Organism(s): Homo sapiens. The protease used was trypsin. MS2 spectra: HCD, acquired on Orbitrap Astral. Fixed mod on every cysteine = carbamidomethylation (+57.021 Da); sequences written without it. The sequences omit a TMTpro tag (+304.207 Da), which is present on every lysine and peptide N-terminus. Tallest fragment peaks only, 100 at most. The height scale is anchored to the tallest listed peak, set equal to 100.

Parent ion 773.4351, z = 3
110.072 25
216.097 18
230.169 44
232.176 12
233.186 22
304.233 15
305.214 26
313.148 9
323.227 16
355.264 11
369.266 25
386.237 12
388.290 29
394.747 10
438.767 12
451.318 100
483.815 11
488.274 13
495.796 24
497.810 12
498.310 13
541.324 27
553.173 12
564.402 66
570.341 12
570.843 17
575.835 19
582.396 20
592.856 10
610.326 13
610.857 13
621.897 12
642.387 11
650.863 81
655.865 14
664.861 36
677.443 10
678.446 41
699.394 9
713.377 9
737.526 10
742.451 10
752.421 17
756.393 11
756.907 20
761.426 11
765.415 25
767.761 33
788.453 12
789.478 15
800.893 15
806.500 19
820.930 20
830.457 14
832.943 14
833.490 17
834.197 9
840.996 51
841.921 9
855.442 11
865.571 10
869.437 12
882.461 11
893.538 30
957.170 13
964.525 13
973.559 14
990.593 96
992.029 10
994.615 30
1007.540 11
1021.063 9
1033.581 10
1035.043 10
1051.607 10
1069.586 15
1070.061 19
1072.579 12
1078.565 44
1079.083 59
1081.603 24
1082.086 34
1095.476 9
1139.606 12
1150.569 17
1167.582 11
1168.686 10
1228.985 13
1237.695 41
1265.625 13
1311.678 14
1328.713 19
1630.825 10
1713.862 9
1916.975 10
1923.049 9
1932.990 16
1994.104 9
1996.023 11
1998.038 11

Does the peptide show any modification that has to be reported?
No reportable modification.

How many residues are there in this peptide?
The peptide has 12 residues.

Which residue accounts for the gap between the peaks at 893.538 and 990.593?
Gap of 97.055 observed, consistent with residue mass 97.053 for proline (P).

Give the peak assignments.
- y1+ +K, 451.318
- y2+ +L, 564.402
- y3+ +N, 678.446
- y4+ +Q, 806.500
- y5+ +S, 893.538
- y6+ +P, 990.593
- y6++, 495.796
- b1+ +K, 737.526
- b1++, 369.266
- b2+ +Q, 865.571
- b3+ +E, 994.615
- b3++, 497.810
- b4++ +S, 541.324
- b5+ +S, 1168.686
- b6+ +C, 1328.713
- b6++, 664.861
- b7++ +P, 713.377
- b8++ +S, 756.907
- b9++ +Q, 820.930
- y4-NH3+, 789.478
- y5-NH3++, 438.767
- y6-NH3+, 973.559
- y8-H2O++, 610.326
- b5-H2O++, 575.835
- b6-NH3+, 1311.678
- b6-H2O++, 655.865
- b10-NH3++, 869.437
- parent-NH3+++, 767.761
- internal PSQ, 313.148
- whole tag, 305.214
- b3++ isotope, 498.310

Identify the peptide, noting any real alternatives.
KQESSCPSQNLK
ID confidence: 99%

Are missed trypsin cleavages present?
1 in total, after K1.

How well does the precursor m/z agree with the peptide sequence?
Compared with the calculated m/z (773.4367), the error amounts to -2.0 ppm.

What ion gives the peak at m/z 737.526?
Ion: b1+. m/z: 737.526. Corresponds to the first residue (K), charge 1+.